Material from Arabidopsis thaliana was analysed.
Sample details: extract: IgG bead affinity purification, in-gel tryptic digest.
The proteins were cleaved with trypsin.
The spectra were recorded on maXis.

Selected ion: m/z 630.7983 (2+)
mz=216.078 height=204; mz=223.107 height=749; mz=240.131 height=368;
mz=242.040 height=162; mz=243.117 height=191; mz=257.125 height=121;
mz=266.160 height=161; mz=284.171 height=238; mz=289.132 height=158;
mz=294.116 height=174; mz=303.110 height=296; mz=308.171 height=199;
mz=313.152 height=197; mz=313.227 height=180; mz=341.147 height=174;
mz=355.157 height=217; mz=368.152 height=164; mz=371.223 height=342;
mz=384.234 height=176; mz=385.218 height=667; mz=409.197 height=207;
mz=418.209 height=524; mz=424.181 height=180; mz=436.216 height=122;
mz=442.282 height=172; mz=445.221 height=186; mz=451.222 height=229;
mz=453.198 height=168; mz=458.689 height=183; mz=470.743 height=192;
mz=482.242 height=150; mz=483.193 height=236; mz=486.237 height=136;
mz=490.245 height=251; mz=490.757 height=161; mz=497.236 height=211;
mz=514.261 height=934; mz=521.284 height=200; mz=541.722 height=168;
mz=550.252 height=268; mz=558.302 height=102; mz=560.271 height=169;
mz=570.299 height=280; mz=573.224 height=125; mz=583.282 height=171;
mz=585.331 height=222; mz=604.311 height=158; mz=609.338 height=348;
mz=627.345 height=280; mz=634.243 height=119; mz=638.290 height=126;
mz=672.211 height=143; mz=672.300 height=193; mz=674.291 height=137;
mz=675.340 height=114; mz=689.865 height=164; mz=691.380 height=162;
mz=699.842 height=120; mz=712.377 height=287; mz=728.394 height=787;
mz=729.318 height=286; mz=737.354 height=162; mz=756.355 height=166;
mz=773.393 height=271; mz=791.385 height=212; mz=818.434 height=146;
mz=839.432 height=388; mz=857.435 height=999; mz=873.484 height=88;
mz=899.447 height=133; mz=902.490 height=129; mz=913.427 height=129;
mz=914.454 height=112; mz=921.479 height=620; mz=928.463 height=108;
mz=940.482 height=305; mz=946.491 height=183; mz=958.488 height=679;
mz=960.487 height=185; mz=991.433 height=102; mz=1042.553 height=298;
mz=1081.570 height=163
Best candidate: AAC(+57.02)TETIETHK
Probability: 0.99
Next best: none in contention
Modified residues: carbamidomethylation on C3
Explained intensity: 33%
Cleavages seen: 7 of 10
Peptide ends: one end was not made by the enzyme
Order not fixed by the main ion series: A1-C3, H10-K11
Peak labels: 284.171: y2 +HK, 385.218: y3 +T, 514.261: y4 +E, 627.345: y5 +I, 728.394: y6 +T, 857.435: y7 +E, 958.488: y8 +T, 303.110: b3 +AAC(+57.02), 634.243: b6 +TET, 266.160: y2-H2O, 497.236: y4-NH3, 609.338: y5-H2O, 839.432: y7-H2O, 470.743: y8-H2O++, 729.318: b7-H2O